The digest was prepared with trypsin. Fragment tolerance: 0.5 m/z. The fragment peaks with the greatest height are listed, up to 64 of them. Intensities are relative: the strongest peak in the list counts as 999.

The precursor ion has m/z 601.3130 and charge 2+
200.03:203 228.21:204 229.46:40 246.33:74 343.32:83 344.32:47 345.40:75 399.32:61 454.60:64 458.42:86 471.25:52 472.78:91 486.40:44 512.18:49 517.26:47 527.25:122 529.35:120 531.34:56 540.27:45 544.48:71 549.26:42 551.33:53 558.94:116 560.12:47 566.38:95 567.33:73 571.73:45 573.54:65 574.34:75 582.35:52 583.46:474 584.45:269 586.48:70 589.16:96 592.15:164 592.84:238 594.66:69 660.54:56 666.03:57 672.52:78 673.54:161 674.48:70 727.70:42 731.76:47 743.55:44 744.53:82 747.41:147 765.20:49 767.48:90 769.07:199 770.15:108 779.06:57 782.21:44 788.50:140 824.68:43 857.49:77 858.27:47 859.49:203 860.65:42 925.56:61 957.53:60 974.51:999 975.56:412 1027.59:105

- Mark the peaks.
  345.40 = y3 +GIR, 458.42 = y4 +L, 586.48 = y5 +Q, 673.54 = y6 +S, 788.50 = y7 +D, 859.49 = y8 +A, 974.51 = y9 +D, 544.48 = y10²⁺ +I, 228.21 = b2 +NI, 343.32 = b3 +D, 529.35 = b5 +AD, 744.53 = b7 +SQ, 857.49 = b8 +L, 1027.59 = b10 +GI, 957.53 = y9-NH3, 674.48 = y6 M+1, 860.65 = y8 M+1, 975.56 = y9 M+1

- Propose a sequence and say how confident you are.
  NIDADSQLGIR (prob. 0.99)

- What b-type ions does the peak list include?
  b2, b3, b5, b7, b8 and b10.

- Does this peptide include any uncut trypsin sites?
  No missed cleavages.